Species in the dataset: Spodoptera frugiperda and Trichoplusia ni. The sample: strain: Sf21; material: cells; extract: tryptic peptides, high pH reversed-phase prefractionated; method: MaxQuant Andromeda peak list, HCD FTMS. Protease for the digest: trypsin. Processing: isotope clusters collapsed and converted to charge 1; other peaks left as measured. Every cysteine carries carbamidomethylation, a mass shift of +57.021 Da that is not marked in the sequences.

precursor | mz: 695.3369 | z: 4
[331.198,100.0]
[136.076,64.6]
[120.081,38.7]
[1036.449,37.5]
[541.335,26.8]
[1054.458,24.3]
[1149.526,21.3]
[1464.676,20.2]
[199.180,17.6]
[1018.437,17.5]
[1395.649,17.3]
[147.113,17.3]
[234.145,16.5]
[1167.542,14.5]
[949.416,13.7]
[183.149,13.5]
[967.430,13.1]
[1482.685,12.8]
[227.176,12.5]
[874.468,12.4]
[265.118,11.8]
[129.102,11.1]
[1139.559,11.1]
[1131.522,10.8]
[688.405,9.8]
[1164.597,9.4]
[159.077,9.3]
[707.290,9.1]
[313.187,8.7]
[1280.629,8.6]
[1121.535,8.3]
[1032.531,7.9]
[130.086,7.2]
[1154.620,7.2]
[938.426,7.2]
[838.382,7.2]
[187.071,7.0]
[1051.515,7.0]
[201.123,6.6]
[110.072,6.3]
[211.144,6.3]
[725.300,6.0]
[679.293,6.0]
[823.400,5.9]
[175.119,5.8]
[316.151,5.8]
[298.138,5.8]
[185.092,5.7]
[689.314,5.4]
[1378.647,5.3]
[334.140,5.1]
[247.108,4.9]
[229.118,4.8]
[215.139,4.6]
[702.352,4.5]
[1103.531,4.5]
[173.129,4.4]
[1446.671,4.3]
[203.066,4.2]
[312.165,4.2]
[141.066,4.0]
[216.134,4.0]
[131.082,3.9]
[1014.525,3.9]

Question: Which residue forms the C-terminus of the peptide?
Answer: Lysine, i.e. K.

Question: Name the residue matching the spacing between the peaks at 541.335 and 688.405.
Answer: That is a gap of 147.070, so it matches phenylalanine (F) (residue mass 147.068).

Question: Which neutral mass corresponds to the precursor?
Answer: 2777.318 Da, i.e. (m/z − 1.00728) × 4.

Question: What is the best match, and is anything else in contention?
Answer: {"EYSHAHLESILDSYTGTGEFPIPSK": "confident"}

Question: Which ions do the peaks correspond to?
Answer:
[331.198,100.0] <y3>
[136.076,64.6] <imm. Y>
[120.081,38.7] <imm. F>
[1036.449,37.5] <b9-H2O>
[541.335,26.8] <y5>
[1054.458,24.3] <b9>
[1149.526,21.3] <b10-H2O>
[1464.676,20.2] <b13-H2O>
[199.180,17.6] <IL-CO internal>
[1018.437,17.5] <?>
[1395.649,17.3] <b12>
[147.113,17.3] <y1>
[234.145,16.5] <y2>
[1167.542,14.5] <b10>
[949.416,13.7] <b8-H2O>
[183.149,13.5] <PI-CO internal>
[967.430,13.1] <b8>
[1482.685,12.8] <b13>
[227.176,12.5] <IL internal>
[874.468,12.4] <y8>
[265.118,11.8] <a2>
[129.102,11.1] <y1-H2O>
[1139.559,11.1] <?>
[1131.522,10.8] <?>
[688.405,9.8] <y6>
[1164.597,9.4] <?>
[159.077,9.3] <TG internal>
[707.290,9.1] <b6-H2O>
[313.187,8.7] <y3-H2O>
[1280.629,8.6] <b11>
[1121.535,8.3] <?>
[1032.531,7.9] <y10>
[130.086,7.2] <y1-NH3>
[1154.620,7.2] <?>
[938.426,7.2] <?>
[838.382,7.2] <b7>
[187.071,7.0] <GE internal>
[1051.515,7.0] <?>
[201.123,6.6] <SI internal>
[110.072,6.3] <imm. H>
[211.144,6.3] <PI internal>
[725.300,6.0] <b6>
[679.293,6.0] <?>
[823.400,5.9] <?>
[175.119,5.8] <?>
[316.151,5.8] <LDS internal>
[298.138,5.8] <LDS-H2O internal>
[185.092,5.7] <PS internal>
[689.314,5.4] <?>
[1378.647,5.3] <?>
[334.140,5.1] <GEF internal>
[247.108,4.9] <?>
[229.118,4.8] <LD internal>
[215.139,4.6] <?>
[702.352,4.5] <?>
[1103.531,4.5] <?>
[173.129,4.4] <SI-CO internal>
[1446.671,4.3] <?>
[203.066,4.2] <DS internal>
[312.165,4.2] <?>
[141.066,4.0] <TG-H2O internal>
[216.134,4.0] <y2-H2O>
[131.082,3.9] <TG-CO internal>
[1014.525,3.9] <y10-H2O>

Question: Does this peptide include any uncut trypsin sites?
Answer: No.